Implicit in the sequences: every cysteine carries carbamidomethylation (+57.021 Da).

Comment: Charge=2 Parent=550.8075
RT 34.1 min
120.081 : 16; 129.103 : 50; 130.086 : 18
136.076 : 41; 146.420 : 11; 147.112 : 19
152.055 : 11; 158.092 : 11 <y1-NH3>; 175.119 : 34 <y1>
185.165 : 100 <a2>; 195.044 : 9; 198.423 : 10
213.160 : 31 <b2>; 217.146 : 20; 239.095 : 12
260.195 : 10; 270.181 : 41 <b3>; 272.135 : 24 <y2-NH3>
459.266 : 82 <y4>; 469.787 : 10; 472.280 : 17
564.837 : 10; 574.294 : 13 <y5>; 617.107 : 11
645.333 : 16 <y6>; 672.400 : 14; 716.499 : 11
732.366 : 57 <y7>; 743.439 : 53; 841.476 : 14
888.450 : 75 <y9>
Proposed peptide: LVGVSADGINR - very high
Elemental formula: C46H81N15O16 | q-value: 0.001 | Protein: Ice nucleation protein (PROFUN_00189, A0A2P6P0Y4) | Position in protein: 367-377 | Observed mass: 1099.600 Da | Specificity: one end was not made by the enzyme | Order not fixed by the main ion series: L1-V2, G8-N10

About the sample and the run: The digesting enzyme was trypsin. The data come from Q Exactive HF.